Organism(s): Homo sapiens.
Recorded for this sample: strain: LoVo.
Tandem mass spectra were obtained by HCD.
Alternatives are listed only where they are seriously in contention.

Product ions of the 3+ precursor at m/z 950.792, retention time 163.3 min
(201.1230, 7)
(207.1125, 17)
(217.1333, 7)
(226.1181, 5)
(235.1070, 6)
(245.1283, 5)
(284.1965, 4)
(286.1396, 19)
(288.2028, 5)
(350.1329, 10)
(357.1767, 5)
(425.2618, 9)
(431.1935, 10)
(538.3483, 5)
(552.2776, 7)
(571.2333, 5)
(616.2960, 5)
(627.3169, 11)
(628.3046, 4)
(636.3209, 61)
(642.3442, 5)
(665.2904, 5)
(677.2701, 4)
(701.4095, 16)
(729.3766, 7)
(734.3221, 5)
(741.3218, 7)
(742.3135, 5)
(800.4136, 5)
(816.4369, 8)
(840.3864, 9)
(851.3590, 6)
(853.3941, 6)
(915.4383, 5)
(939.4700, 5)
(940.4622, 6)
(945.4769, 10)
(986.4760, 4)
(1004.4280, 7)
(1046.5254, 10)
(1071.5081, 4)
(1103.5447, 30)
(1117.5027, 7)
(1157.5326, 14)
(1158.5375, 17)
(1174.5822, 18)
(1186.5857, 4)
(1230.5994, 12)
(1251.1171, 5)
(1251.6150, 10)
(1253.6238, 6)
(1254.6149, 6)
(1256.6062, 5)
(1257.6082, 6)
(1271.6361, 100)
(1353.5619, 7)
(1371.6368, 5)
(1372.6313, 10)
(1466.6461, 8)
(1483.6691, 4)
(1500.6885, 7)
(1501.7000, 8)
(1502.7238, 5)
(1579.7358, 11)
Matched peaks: {"y2 +IR": 288.2028, "y3 +H": 425.2618, "y4 +I": 538.3483, "y5 +Y": 701.4095, "y6 +D": 816.4369, "y7 +E": 945.4769, "y8 +T": 1046.5254, "y9 +G": 1103.5447, "y9^2+": 552.2776, "y10 +A": 1174.5822, "y11 +P": 1271.6361, "y11^2+": 636.3209, "y23^2+": 1251.1171, "b2 +SF": 235.1070, "b3 +D": 350.1329, "b6 +PFA": 665.2904, "b8 +DA": 851.3590, "b13": 1353.5619, "b14 +L": 1466.6461, "b15 +L": 1579.7358, "y11-18": 1253.6238, "y11-17": 1254.6149, "y11-18^2+": 627.3169, "a2": 207.1125, "int PF-28": 217.1333, "int PAG": 226.1181, "int PF": 245.1283, "int DPFA": 431.1935, "int PAGTED": 571.2333, "y23^2+ M+1": 1251.6150}
ID: SFDPFADASKGDDLLPAGTEDYIHIR
Match confidence: 99%
Alternatives: none close
Molecular formula: C127H188N32O43; Monoisotopic mass: 2849.3508 Da; Explained intensity: 64%; Bonds covered: 16 of 25; Protein: Eukaryotic translation initiation factor 1 (EIF1, P41567); Measured neutral mass: 2849.354 Da; Stretches of unproven order: S1-F2, P4-A6, D7-A8, S9-D13, I25-R26